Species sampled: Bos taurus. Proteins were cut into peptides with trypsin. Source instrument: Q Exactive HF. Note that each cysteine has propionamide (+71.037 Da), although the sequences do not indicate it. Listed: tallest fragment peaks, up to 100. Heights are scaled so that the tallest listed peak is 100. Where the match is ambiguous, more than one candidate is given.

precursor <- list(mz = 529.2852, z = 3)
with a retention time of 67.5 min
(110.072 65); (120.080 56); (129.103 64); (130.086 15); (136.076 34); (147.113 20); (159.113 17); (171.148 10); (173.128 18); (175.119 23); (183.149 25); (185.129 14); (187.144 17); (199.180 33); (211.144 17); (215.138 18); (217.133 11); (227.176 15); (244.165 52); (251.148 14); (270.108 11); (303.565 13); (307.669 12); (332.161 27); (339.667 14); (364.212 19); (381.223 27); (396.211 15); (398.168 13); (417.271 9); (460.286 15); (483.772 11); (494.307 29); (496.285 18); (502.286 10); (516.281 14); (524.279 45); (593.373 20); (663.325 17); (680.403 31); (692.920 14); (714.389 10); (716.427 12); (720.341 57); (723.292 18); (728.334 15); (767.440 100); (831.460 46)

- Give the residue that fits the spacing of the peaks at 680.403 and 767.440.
  Observed difference: 87.037. Matching residue: serine (S). Residue mass: 87.032.

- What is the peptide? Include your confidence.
  LPFSAM(ox)GVSSVIHPK (near certain)

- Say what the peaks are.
  147.113 y1; 244.165 y2; 381.223 y3; 494.307 y4; 593.373 y5; 680.403 y6; 767.440 y7; 211.144 b2; 516.281 b5; 663.325 b6; 720.341 b7; 129.103 y1-H2O; 130.086 y1-NH3; 183.149 a2; 251.148 internal-IH; 332.161 internal-PFS; 110.072 immonium H; 120.080 immonium F